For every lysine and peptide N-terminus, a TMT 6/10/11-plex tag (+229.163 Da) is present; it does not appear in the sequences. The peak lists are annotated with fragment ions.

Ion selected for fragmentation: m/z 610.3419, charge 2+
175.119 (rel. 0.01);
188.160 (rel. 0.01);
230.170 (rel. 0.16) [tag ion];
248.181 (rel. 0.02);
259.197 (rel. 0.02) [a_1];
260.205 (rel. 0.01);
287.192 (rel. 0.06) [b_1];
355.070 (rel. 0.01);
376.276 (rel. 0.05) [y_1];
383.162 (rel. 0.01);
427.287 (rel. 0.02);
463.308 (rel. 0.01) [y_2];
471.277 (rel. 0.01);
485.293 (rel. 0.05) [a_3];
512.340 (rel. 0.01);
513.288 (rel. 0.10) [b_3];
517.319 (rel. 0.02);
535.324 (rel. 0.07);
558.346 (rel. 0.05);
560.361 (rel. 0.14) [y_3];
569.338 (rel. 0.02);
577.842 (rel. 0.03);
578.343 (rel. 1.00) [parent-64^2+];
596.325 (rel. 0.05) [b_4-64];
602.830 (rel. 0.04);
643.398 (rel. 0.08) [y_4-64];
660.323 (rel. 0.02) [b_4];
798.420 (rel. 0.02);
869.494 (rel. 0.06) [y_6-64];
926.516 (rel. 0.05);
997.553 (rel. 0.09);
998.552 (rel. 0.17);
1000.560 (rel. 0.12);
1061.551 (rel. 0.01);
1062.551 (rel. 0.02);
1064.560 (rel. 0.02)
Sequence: GPEM[+15.9949]PSK - 99%
PTMs: oxidation on M4
Theoretical neutral mass: 1218.6684 Da
Precursor mass error: +0.7 ppm
Backbone bonds with an ion: 5 of 6

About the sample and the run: The origin of the sample is Drosophila melanogaster. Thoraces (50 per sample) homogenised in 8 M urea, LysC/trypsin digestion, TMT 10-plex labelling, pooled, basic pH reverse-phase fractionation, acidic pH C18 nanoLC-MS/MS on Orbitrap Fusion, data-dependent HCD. The sample: run type: fraction series; strain: w1118; material: thorax (skeletal muscle), male; mixed conditions: age 1 week and 8 weeks; fraction: 15. Protease for the digest: trypsin. How were the spectra acquired? On Orbitrap Fusion, using HCD.